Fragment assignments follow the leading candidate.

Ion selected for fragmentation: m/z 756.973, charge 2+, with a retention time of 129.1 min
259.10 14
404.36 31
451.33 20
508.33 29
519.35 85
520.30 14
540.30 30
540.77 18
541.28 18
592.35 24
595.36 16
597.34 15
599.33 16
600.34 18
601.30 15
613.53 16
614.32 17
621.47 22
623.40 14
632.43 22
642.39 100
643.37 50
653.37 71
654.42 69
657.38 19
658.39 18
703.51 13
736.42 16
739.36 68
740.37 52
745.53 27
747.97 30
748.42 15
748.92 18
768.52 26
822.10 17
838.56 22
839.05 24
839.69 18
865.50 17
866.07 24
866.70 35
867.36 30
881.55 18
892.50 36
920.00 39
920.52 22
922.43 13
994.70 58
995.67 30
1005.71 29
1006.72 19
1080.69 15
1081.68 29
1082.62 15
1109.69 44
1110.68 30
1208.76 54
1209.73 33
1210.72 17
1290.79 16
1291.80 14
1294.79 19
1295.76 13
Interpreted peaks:
  451.33 y1 +K(+304.21)
  508.33 y2 +G
  621.47 y3 +L
  768.52 y4 +F
  881.55 y5 +L
  994.70 y6 +L
  1109.69 y7 +D
  404.36 b1 +(+304.21)-V
  519.35 b2 +D
  632.43 b3 +L
  745.53 b4 +L
  892.50 b5 +F
  1005.71 b6 +L
  614.32 b3-H2O
  747.97 precursor-H2O^2
  520.30 b2 M+1
  995.67 y6 M+1
  1006.72 b6 M+1
  1110.68 y7 M+1
Peptide call: (+304.21)-VDLLFLGK(+304.21)
P(correct): 0.99
Modifications: an iTRAQ 8-plex tag on the N-terminus and an iTRAQ 8-plex tag on K8
Bond coverage: 7 of 7
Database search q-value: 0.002
Observed mass: 1511.931 Da

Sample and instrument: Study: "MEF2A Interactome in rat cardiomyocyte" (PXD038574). Organism: Rattus norvegicus. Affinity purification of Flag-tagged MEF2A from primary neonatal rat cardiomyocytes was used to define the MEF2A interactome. Anti-Flag magnetic bead IP, acidic elution, trypsin digestion, iTRAQ 6-plex labelling, pooled, C18 desalting and high-pH reversed-phase fractionation; nano-LC C18 on Orbitrap Fusion with SPS-MS3 quantification. Sample conditions: strain: Sprague Dawley; material: primary neonatal cardiomyocytes; treatment: anti-Flag immunoprecipitation; medium: DMEM/F12 with 10% fetal bovine serum; mixed conditions: 3 Flag-MEF2A transfected and 3 non-transfected control IPs. Proteolysis: trypsin. Mass spectrometer Orbitrap Fusion, fragmentation CID. Fragment m/z values are accurate only to about 0.5.